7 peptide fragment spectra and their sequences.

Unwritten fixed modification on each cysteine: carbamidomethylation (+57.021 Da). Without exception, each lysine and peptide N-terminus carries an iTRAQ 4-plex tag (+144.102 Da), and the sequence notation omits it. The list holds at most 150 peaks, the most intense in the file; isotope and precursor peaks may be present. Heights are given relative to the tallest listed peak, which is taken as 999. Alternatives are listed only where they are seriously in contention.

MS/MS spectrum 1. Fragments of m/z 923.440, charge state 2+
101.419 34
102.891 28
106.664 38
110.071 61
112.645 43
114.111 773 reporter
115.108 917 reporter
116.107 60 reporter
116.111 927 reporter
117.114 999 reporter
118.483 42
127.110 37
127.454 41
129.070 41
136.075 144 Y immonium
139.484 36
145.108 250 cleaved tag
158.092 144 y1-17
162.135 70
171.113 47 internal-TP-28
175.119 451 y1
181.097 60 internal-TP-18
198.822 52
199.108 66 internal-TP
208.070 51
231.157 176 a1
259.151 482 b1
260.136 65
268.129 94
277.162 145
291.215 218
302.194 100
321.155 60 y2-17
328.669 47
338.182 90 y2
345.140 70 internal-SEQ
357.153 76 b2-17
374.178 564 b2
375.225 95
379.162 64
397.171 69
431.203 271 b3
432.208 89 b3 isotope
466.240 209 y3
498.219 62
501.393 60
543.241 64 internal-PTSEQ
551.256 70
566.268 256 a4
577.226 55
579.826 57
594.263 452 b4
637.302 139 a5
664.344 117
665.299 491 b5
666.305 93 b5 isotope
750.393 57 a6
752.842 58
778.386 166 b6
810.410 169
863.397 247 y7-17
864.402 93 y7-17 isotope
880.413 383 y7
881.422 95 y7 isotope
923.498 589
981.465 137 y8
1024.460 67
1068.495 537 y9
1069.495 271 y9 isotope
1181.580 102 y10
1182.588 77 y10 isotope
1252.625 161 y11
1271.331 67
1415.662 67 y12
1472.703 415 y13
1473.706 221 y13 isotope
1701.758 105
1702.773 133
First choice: NN[+0.9840]GYAISTPTSEQYR (0.95)
PTMs: deamidation on N2
Formula: C76[13C]3H120N21[15N]O29
Matched intensity: 79%
Organism: Mus musculus

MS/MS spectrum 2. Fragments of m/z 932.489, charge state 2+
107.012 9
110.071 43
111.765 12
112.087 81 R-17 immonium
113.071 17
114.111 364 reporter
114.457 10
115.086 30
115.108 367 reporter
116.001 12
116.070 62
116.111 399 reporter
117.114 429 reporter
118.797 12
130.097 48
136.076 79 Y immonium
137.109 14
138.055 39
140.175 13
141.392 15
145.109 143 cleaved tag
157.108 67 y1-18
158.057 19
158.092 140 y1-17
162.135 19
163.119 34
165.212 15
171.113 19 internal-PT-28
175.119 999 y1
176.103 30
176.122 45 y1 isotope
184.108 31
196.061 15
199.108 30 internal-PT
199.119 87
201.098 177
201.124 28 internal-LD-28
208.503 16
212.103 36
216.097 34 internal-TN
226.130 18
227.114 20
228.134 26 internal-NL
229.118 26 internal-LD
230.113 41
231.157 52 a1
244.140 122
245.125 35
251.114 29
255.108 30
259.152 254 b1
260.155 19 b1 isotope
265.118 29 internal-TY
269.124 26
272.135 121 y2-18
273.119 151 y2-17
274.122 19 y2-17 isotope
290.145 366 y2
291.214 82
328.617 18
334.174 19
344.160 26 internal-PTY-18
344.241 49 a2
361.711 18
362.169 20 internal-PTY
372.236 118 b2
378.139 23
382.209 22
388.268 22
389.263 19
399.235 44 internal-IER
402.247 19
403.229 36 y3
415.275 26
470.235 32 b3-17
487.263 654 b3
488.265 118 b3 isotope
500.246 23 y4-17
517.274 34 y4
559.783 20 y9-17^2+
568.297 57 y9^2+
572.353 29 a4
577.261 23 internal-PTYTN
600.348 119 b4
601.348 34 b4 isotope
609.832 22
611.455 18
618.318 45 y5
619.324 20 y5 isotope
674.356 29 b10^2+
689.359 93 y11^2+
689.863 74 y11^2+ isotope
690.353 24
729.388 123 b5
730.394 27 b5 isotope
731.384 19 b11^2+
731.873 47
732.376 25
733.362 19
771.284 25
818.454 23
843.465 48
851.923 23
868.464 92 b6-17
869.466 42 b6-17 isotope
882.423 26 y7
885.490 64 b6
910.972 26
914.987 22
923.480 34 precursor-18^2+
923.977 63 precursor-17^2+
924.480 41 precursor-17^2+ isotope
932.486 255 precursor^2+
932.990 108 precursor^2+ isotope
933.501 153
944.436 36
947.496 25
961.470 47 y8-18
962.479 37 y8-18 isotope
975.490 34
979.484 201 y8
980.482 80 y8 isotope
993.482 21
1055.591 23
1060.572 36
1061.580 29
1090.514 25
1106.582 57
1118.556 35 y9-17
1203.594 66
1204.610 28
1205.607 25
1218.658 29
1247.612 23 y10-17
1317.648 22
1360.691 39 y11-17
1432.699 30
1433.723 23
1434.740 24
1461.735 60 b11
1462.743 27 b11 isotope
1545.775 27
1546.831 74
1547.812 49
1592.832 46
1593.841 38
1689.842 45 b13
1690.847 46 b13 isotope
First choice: NLDIERPTYTNLN[+0.9840]R (0.99)
PTMs: deamidation on N13
Formula: C77[13C]3H130N23[15N]O27
Matched intensity: 74%

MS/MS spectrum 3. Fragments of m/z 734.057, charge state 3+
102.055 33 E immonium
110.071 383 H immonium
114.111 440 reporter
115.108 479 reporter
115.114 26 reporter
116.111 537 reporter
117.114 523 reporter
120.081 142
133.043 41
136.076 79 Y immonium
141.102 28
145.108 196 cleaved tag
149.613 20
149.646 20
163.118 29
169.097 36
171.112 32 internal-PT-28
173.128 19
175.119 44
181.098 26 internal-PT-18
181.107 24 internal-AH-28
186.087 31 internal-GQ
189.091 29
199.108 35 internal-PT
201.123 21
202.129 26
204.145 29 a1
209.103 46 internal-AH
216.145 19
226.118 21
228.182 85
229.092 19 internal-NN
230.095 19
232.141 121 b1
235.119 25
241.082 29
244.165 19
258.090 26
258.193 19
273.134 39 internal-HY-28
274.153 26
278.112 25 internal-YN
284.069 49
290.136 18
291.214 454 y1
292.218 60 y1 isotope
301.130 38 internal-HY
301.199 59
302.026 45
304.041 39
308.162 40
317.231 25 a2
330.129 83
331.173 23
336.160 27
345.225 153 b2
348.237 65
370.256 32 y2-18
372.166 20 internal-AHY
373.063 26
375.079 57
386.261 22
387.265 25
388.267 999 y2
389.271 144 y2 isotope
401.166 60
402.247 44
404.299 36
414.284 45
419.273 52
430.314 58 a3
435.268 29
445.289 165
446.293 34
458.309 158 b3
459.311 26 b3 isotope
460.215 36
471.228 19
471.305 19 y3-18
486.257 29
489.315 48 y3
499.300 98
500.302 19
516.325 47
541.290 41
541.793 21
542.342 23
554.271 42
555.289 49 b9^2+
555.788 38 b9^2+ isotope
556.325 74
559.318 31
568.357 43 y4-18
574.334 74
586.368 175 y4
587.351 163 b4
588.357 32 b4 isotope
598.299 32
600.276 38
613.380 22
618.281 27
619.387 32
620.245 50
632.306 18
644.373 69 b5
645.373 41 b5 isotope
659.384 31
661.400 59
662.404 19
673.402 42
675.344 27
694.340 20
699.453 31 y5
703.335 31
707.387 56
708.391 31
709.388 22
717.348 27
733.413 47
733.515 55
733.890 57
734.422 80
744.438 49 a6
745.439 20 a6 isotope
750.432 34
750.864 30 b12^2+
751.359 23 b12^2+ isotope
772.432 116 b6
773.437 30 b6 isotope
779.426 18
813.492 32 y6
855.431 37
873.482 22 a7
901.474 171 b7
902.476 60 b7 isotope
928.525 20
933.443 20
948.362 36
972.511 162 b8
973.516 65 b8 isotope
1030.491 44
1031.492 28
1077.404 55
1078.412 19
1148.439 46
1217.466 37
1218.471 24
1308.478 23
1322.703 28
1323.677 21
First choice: SLLEGQEAHYNNLPTPK isolated at M+1 (0.85)
PTMs: only the fixed ones
Formula: C92[13C]6H155N25[15N]2O30
Matched intensity: 65%
Organism: Mus musculus

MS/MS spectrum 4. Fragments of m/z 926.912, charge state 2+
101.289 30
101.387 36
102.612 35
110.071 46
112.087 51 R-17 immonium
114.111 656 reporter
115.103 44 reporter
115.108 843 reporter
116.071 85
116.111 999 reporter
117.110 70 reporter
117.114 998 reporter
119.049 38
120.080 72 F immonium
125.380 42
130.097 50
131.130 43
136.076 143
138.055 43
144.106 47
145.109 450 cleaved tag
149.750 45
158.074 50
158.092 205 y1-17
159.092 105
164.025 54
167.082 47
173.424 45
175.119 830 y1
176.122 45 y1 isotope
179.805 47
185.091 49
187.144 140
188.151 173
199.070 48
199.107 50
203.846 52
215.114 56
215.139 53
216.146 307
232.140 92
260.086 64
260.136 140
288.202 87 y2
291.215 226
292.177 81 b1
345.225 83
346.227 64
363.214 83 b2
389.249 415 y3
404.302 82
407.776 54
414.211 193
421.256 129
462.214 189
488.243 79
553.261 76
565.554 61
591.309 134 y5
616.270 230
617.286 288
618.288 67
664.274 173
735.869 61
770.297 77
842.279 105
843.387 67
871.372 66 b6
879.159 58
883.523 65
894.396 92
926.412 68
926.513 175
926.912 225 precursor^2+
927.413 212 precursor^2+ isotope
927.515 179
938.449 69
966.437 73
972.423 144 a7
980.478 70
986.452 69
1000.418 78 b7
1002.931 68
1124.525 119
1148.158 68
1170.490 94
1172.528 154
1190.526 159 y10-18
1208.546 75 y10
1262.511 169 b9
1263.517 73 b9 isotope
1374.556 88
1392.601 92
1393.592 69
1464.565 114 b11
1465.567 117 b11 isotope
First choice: FAMEPEEFDSDTLR and a sodium ion in place of a proton (+21.982 Da), position not fixed by the fragments (0.90)
Organism: Mus musculus

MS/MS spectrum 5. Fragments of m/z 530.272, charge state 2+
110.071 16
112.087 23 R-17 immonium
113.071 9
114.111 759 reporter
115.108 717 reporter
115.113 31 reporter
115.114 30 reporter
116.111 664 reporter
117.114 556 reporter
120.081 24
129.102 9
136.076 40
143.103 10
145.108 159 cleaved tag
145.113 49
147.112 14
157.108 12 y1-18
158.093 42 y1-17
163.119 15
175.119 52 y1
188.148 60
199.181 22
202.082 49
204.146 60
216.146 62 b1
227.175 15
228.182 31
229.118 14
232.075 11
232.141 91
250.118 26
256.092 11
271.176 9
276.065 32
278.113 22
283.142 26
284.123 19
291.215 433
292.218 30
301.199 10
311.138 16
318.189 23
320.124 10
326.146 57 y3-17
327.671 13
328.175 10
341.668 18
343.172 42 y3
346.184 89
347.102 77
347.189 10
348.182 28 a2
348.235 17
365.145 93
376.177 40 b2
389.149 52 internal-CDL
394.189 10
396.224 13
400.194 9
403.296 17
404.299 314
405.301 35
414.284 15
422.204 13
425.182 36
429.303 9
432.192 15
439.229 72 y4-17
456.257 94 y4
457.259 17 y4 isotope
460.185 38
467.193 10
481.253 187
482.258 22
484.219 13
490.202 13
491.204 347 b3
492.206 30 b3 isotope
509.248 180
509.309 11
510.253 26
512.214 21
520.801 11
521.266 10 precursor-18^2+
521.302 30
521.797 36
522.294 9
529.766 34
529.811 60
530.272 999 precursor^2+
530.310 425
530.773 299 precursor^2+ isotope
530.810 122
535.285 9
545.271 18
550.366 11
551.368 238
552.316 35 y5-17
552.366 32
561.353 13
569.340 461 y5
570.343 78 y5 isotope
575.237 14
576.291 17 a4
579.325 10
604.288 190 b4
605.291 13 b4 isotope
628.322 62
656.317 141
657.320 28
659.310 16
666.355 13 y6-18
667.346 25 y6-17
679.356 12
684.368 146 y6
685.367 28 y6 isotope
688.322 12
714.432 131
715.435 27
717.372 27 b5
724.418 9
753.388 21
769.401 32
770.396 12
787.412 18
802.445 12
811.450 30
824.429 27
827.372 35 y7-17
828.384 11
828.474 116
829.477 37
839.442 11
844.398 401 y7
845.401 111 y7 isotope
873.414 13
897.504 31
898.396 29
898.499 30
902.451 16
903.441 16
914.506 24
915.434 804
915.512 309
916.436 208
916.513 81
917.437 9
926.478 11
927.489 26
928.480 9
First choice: ACDLLD[-18.0106]AR (0.90)
PTMs: dehydration on D6
Formula: C41[13C]3H74N13[15N]O14S
Matched intensity: 53%
Organism: Mus musculus

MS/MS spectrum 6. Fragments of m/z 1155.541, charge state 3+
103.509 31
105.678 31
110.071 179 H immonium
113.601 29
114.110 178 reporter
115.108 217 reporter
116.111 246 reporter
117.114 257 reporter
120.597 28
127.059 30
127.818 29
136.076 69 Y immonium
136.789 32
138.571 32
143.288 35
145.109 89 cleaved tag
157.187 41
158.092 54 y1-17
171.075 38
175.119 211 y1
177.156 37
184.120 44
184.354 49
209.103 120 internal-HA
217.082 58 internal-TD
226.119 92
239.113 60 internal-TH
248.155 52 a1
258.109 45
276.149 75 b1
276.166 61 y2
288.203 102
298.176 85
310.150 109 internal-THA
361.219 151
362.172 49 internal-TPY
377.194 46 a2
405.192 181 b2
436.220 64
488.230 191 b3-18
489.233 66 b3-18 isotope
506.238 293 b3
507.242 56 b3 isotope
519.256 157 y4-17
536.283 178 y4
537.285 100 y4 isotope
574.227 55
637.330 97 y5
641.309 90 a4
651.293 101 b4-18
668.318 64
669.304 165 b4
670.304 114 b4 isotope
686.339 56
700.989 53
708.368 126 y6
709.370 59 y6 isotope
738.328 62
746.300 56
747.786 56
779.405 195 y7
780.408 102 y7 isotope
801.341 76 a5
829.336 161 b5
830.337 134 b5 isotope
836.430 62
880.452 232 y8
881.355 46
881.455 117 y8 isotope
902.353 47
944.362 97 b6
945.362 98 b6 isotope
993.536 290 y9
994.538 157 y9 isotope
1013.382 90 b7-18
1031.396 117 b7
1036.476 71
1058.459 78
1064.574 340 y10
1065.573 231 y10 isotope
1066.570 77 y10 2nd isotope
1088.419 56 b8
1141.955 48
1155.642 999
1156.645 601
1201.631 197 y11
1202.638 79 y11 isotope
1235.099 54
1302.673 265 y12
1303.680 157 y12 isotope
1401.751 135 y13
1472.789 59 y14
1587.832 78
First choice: METYCN[+0.9840]SGSTDTSSVINAVTHALTAATPYTR (0.90)
PTMs: deamidation on N6
Formula: C142[13C]3H230N39[15N]O54S2
Matched intensity: 68%
Organism: Mus musculus

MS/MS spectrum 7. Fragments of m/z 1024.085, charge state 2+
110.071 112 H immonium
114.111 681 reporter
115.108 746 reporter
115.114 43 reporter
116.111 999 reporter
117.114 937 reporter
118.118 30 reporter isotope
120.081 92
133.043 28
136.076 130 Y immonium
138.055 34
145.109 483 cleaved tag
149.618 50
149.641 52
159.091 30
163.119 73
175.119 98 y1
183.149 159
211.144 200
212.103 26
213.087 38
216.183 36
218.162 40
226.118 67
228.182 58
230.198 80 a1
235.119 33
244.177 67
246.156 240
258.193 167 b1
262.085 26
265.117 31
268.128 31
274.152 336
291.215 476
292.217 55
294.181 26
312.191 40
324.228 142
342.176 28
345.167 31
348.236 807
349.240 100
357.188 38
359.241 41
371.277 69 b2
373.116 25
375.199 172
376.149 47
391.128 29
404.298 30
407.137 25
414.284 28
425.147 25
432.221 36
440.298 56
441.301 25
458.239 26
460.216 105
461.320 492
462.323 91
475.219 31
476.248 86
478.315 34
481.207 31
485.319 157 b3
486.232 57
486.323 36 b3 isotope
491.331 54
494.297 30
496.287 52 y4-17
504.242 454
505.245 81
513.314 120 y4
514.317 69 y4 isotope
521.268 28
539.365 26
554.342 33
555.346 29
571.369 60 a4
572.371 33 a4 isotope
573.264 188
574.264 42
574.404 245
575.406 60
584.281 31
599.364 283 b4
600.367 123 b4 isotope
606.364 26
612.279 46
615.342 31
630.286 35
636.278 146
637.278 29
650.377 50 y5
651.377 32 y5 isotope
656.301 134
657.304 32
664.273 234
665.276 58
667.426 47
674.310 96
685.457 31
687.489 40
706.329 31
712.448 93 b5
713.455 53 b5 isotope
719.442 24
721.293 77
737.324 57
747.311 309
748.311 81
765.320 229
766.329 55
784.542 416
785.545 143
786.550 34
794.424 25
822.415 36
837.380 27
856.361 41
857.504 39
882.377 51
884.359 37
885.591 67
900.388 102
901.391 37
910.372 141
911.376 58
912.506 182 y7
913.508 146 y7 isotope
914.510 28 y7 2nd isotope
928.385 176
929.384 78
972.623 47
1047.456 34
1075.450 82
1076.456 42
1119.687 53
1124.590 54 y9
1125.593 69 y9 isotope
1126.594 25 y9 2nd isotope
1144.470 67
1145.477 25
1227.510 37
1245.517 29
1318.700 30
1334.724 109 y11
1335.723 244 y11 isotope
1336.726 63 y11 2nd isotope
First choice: LLNNLPLPDYVHPQLR isolated at M+1 (0.99)
PTMs: only the fixed ones
Formula: C92[13C]3H152N25[15N]O24
Matched intensity: 40%
Organism: Mus musculus

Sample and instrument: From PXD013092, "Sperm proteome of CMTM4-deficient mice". Sample organism: Mus musculus. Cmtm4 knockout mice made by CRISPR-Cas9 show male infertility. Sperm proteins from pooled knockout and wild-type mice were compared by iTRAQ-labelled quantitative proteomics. Sample details: material: sperm; itraq mix: Cmtm4 knockout and wild type. For digestion, trypsin was used. Source instrument: Q Exactive.